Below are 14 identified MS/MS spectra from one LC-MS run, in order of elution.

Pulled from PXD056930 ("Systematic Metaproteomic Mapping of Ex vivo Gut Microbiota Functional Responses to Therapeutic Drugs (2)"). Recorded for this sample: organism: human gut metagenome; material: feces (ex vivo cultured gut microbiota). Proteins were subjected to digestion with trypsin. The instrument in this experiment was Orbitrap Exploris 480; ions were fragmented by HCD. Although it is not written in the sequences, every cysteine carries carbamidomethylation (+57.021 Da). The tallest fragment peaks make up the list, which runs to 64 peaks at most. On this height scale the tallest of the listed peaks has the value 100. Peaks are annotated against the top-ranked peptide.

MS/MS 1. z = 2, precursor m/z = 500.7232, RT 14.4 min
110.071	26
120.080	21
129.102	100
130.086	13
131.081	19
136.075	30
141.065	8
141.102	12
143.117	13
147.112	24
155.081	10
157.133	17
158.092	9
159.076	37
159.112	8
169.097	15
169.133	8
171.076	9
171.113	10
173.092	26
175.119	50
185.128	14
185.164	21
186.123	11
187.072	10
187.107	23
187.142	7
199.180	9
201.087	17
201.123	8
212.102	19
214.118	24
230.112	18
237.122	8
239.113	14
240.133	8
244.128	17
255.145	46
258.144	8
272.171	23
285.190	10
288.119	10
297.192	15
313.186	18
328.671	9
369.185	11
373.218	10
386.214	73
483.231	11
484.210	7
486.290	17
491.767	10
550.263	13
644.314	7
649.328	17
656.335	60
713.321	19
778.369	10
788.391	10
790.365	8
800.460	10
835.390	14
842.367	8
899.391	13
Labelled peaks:
a2: 131.081
immonium Y: 136.075
b2-H2O: 141.065
b2: 159.076
b3: 288.119
y4: 550.263
y5-CH4SO: 649.328
y5: 713.321
y6-CH4SO: 778.369
y7-CH4SO: 835.390
y6: 842.367
y7: 899.391
Proposed sequence: TGEYM(ox)ERV (confidence 90%)
Modifications: oxidation on M5
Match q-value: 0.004
Precursor neutral mass: 999.432 Da

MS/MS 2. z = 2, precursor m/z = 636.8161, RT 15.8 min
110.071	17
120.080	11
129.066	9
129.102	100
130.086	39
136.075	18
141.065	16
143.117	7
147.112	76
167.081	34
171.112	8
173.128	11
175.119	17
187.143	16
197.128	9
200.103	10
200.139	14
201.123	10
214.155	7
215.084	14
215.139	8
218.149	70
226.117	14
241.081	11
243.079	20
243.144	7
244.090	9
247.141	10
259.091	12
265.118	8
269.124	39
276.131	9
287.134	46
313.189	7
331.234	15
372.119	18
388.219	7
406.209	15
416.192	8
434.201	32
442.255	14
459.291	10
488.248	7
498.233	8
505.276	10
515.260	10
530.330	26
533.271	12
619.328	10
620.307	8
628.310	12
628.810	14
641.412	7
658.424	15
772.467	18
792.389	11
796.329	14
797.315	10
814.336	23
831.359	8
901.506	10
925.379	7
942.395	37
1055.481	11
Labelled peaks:
y1-H2O: 129.102
y1-NH3: 130.086
y1: 147.112
AQ internal: 200.103
y2-H2O: 200.139
y2-NH3: 201.123
a2: 215.084
y2: 218.149
EE-H2O internal: 241.081
b2: 243.079
NK internal: 243.144
EE internal: 259.091
AQI internal: 313.189
y3: 331.234
b3: 372.119
y8-H2O 2+: 442.255
y4: 459.291
y5: 530.330
y6: 658.424
y7: 772.467
b7-H2O: 796.329
b7-NH3: 797.315
b7: 814.336
y8: 901.506
b8: 942.395
b9: 1055.481
Proposed sequence: (pyro)-QMEENKAQIAK (confidence 99%)
Modifications: cyclisation to pyroglutamate on the N-terminus
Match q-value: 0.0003
Precursor neutral mass: 1271.618 Da

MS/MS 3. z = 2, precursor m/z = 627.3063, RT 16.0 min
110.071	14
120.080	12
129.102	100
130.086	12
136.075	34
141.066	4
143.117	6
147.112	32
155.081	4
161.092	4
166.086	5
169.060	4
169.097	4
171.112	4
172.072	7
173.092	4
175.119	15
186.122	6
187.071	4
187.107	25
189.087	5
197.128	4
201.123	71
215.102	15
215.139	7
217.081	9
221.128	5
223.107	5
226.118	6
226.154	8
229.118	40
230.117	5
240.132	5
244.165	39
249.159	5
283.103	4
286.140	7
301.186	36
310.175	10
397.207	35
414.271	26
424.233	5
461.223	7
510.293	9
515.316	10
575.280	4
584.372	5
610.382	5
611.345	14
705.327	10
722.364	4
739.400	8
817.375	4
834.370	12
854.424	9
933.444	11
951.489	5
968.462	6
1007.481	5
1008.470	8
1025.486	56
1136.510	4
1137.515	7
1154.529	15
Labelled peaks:
y1-H2O: 129.102
y1-NH3: 130.086
immonium Y: 136.075
y1: 147.112
EG-H2O internal: 169.060
GN internal: 172.072
EG internal: 187.071
TI-H2O internal: 197.128
a2: 201.123
TI internal: 215.139
b2: 229.118
b3: 286.140
y2: 310.175
y3: 397.207
y4: 510.293
y5: 611.345
y6-NH3: 722.364
y6: 739.400
y7: 854.424
y8: 968.462
y9-H2O: 1007.481
y9-NH3: 1008.470
y9: 1025.486
y10-H2O: 1136.510
y10: 1154.529
Proposed sequence: VEGNDQTISYK (confidence 99%)
Modifications: none
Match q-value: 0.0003
Precursor neutral mass: 1252.598 Da

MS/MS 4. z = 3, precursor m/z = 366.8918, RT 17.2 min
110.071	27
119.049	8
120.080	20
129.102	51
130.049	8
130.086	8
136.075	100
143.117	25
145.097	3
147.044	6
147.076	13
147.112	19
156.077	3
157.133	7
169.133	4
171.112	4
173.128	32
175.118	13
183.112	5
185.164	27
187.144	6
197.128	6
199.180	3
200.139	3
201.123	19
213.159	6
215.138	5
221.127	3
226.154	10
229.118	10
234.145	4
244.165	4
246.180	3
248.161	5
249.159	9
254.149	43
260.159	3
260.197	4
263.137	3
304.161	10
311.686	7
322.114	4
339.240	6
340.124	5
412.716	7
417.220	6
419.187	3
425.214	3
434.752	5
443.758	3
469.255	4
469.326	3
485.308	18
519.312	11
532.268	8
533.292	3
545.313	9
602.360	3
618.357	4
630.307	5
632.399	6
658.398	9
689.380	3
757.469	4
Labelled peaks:
y1: 175.118
a2: 185.164
b2: 213.159
y3: 417.220
y7-H2O 2+: 434.752
y7 2+: 443.758
y4: 545.313
y5: 658.398
y6: 757.469
Proposed sequence: IVEVLKQNR (confidence 90%)
Modifications: none
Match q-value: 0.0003
Precursor neutral mass: 1097.654 Da

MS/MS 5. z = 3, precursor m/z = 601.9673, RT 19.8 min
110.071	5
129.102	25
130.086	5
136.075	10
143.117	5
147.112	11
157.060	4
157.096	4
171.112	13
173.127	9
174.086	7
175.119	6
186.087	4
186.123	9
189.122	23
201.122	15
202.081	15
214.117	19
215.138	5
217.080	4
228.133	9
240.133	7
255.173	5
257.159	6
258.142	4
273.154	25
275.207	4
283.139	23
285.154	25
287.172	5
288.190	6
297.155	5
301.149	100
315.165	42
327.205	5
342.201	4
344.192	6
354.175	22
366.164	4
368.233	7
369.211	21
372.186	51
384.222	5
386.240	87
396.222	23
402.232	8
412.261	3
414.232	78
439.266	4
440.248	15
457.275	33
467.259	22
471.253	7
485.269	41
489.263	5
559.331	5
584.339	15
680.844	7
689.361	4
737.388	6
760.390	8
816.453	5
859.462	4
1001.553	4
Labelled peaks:
immonium H: 110.071
y1-H2O: 129.102
y1-NH3: 130.086
y1: 147.112
a2: 174.086
b2: 202.081
y2: 275.207
y3: 412.261
y4: 559.331
y11 2+: 680.844
y12 2+: 737.388
Proposed sequence: NSELNSDDIKEFHKK (confidence 90%)
Modifications: none
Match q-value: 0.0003
Precursor neutral mass: 1802.880 Da

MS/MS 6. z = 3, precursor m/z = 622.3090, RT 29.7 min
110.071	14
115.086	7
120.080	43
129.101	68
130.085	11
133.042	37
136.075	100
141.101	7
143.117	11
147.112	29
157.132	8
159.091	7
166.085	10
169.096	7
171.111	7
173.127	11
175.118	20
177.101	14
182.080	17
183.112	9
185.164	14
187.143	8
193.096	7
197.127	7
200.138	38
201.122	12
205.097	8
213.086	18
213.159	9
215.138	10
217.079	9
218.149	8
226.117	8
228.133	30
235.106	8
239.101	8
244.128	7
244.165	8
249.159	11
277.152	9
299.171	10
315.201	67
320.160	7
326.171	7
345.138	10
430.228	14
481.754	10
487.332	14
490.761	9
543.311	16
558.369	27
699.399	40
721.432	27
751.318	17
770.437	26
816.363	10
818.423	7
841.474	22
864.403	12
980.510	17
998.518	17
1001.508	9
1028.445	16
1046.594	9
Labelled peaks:
y1-H2O: 129.101
y1-NH3: 130.085
immonium C(cam): 133.042
immonium Y: 136.075
y1: 147.112
y2-H2O: 200.138
y2-NH3: 201.122
b2: 217.079
y2: 218.149
AGV internal: 228.133
AAGV internal: 299.171
y3: 315.201
IDP internal: 326.171
y4: 430.228
y5: 543.311
y7: 699.399
b6: 751.318
y8: 770.437
y9: 841.474
b7: 864.403
y10: 1001.508
Proposed sequence: TDKYENLCAAGVIDPAK (confidence 99%)
Modifications: only the fixed ones
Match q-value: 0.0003
Precursor neutral mass: 1863.905 Da

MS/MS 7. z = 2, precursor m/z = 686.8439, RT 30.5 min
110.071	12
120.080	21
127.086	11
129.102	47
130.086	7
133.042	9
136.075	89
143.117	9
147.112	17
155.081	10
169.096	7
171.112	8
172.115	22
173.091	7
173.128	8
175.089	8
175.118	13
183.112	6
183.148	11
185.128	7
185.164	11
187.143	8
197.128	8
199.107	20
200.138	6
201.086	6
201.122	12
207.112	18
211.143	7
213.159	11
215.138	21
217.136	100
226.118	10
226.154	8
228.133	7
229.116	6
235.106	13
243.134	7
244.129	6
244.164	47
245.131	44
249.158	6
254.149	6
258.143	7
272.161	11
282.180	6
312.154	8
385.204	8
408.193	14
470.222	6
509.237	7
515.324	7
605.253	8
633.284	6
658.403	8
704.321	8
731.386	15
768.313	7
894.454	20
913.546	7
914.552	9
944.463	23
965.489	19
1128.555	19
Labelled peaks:
y1-H2O: 129.102
y1-NH3: 130.086
immonium Y: 136.075
y1: 147.112
AT-H2O internal: 155.081
AT internal: 173.091
TV-CO internal: 173.128
TV-H2O internal: 183.112
VP internal: 197.128
EA internal: 201.086
TV internal: 201.122
YA-CO internal: 207.112
a2: 217.136
y2-H2O: 226.154
YA internal: 235.106
y2: 244.164
b2: 245.131
ATV-H2O internal: 254.149
ATV internal: 272.161
b3: 408.193
y7: 731.386
y8: 894.454
y9: 965.489
y10: 1128.555
Proposed sequence: MLYAYSEATVPK (confidence 99%)
Modifications: none
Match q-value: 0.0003
Precursor neutral mass: 1371.673 Da

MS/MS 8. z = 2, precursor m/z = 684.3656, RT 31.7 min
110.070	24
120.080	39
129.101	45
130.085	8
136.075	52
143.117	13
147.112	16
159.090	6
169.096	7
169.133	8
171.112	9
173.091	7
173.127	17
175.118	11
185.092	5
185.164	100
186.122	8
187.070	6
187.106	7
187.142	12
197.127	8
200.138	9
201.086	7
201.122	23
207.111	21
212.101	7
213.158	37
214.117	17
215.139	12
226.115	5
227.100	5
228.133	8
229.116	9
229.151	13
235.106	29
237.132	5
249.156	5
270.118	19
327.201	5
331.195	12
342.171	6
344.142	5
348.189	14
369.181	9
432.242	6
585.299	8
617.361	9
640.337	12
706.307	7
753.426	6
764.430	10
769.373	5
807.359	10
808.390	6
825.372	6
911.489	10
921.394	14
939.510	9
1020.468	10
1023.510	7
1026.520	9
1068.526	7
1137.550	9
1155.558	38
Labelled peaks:
immonium F: 120.080
y1-H2O: 129.101
y1-NH3: 130.085
y1: 147.112
a2: 185.164
b2: 213.158
KTP internal: 327.201
y3: 331.195
VED internal: 344.142
y4: 432.242
y6: 617.361
y7: 764.430
b7: 808.390
y8: 911.489
y9: 1026.520
y10-H2O: 1137.550
y10: 1155.558
Proposed sequence: LVEDFFGKTPSK (confidence 99%)
Modifications: none
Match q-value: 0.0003
Precursor neutral mass: 1366.717 Da

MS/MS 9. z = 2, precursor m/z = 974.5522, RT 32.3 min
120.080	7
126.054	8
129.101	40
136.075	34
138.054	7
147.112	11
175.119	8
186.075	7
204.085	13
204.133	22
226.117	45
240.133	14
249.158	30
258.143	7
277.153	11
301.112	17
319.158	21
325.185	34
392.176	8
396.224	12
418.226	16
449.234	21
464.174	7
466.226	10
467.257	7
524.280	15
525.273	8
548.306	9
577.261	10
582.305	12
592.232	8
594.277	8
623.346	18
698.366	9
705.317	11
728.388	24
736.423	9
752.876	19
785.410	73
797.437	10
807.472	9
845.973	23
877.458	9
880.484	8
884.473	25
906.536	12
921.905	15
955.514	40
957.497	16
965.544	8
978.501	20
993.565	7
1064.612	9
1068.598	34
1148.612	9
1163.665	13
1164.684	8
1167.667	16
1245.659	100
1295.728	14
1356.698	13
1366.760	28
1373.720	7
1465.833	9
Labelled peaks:
y1-H2O: 129.101
y1: 147.112
y2: 204.133
b2-H2O: 240.133
b2: 258.143
y3: 319.158
PQV internal: 325.185
PQVA internal: 396.224
y4: 418.226
b4-NH3: 466.226
PQVAQ internal: 524.280
PQVAQV internal: 623.346
y8: 728.388
y9: 785.410
y18 2+: 845.973
b8: 880.484
y10: 884.473
y11: 955.514
precursor-H2O 2+: 965.544
b9: 993.565
b10: 1064.612
y12: 1068.598
b11: 1163.665
y13: 1167.667
y14: 1295.728
y15: 1366.760
y16: 1465.833
Proposed sequence: EKPQVAQVIAVGPGGVVDGK (confidence 99%)
Modifications: none
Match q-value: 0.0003
Precursor neutral mass: 1947.090 Da

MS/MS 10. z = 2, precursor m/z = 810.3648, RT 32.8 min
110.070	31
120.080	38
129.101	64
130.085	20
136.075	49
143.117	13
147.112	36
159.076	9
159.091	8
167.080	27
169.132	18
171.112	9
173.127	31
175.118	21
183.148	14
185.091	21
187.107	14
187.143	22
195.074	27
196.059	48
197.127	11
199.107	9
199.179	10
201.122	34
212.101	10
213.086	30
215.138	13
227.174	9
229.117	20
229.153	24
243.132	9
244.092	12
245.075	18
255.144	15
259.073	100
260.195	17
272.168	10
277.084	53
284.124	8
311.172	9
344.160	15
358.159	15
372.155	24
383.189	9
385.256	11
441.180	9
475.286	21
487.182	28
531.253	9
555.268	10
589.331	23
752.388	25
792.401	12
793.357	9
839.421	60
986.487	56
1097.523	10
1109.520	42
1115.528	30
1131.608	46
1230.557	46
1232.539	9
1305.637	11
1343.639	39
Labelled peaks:
immonium F: 120.080
y1-H2O: 129.101
y1-NH3: 130.085
immonium Y: 136.075
y1: 147.112
LD-CO internal: 201.122
b2-CH4SO: 213.086
LD internal: 229.117
DE internal: 245.075
b2-H2O: 259.073
y2: 260.195
b2: 277.084
LDE internal: 358.159
b3-H2O: 372.155
y4: 475.286
b4-H2O: 487.182
y5: 589.331
y6: 752.388
y7: 839.421
y8: 986.487
y9-H2O: 1097.523
y9: 1115.528
y10: 1230.557
y11: 1343.639
Proposed sequence: EM(ox)LDEFSYNSQLK (confidence 99%)
Modifications: oxidation on M2
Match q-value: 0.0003
Precursor neutral mass: 1618.715 Da

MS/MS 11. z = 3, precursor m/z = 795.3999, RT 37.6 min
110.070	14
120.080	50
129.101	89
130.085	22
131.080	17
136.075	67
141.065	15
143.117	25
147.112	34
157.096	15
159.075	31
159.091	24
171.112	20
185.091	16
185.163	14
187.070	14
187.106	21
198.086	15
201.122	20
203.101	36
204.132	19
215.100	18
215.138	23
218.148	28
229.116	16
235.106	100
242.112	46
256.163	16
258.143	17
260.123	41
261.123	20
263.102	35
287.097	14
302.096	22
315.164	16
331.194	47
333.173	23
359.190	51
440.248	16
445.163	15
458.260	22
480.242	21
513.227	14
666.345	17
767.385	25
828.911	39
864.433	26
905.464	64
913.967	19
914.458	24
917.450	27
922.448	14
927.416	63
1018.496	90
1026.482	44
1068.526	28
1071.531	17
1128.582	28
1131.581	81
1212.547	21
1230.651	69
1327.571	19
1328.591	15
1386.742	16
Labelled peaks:
immonium F: 120.080
y1-H2O: 129.101
y1-NH3: 130.085
a2: 131.080
immonium Y: 136.075
b2-H2O: 141.065
y1: 147.112
b2: 159.075
y2-NH3: 187.106
b3-H2O: 198.086
y2: 204.132
GND internal: 287.097
y3-H2O: 315.164
y3: 333.173
b5: 445.163
y15 2+: 828.911
y16 2+: 864.433
y9: 905.464
y17 2+: 913.967
y10: 1068.526
Proposed sequence: ASGNDIVAPYAEKYPGATFVEGK (confidence 90%)
Modifications: none
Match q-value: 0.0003
Precursor neutral mass: 2383.178 Da

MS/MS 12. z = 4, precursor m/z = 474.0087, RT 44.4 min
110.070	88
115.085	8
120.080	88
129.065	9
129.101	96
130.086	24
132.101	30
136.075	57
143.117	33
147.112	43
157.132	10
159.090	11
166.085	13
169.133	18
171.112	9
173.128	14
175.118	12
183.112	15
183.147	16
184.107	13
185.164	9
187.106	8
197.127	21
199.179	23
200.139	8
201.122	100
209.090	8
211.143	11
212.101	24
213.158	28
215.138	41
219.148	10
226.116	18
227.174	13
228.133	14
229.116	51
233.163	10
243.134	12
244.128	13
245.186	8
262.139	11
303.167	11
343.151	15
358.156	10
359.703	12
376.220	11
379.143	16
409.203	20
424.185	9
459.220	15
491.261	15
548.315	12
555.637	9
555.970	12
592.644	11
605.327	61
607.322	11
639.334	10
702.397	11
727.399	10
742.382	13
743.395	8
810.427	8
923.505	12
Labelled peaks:
immonium H: 110.070
immonium F: 120.080
y1-H2O: 129.101
y1-NH3: 130.086
y1: 147.112
a2: 201.122
b2: 229.116
y2-H2O: 244.128
y2: 262.139
y5 2+: 303.167
LDE internal: 358.156
y3: 409.203
PVFD internal: 459.220
y14 3+: 555.637
y14 3+ isotope: 555.970
y5: 605.327
y12 2+: 727.399
y6: 742.382
Proposed sequence: VEPNKLDELLHPVFDK (confidence 90%)
Modifications: none
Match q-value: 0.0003
Precursor neutral mass: 1892.006 Da

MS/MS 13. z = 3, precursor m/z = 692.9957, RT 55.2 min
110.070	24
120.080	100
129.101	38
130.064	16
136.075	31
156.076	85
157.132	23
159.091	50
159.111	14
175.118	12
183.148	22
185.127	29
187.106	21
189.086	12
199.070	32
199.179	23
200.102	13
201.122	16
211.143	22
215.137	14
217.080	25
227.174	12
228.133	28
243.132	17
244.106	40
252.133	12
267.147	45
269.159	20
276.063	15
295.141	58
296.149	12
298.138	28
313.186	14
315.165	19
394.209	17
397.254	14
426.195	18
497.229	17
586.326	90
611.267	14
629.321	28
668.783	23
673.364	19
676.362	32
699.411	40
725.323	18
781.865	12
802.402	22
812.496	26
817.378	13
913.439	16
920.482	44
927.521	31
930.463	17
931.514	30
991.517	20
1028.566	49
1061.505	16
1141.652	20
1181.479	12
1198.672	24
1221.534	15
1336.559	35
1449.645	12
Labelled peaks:
immonium H: 110.070
immonium F: 120.080
y1: 156.076
a2: 189.086
b2-H2O: 199.070
b2: 217.080
y2: 269.159
b3-H2O: 298.138
QAL internal: 313.186
SVQ internal: 315.165
y3: 397.254
b4-H2O: 426.195
b5-H2O: 497.229
y9 2+: 611.267
y10 2+: 668.783
y5: 673.364
y11 2+: 725.323
y12 2+: 781.865
y6: 802.402
y13 2+: 817.378
y7-NH3: 913.439
y7: 930.463
y8: 1061.505
y9: 1221.534
y10: 1336.559
y11: 1449.645
Proposed sequence: ESVQALIDCMQEFEKLH (confidence 99%)
Modifications: only the fixed ones
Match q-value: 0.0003
Precursor neutral mass: 2075.965 Da

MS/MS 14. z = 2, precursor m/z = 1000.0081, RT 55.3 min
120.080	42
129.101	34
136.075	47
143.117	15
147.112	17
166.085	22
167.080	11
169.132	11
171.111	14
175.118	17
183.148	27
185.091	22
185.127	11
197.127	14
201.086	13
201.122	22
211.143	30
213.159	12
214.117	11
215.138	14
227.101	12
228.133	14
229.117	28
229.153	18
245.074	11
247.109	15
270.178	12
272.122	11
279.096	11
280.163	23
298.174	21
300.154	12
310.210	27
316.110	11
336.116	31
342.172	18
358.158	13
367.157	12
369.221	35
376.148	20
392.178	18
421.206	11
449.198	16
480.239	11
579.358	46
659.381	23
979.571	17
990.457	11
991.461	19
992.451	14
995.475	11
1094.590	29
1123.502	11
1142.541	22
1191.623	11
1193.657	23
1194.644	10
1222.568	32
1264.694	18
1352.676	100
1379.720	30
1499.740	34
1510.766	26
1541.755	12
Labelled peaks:
y1: 175.118
b2: 247.109
y3: 369.221
b3: 376.148
y5: 579.358
y8: 979.571
y9: 1094.590
y10: 1193.657
y11: 1264.694
y12: 1379.720
y13: 1510.766
Proposed sequence: VM(ox)ELMDAVDTWIPLPPR (confidence 99%)
Modifications: oxidation on M2
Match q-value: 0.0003
Precursor neutral mass: 1998.002 Da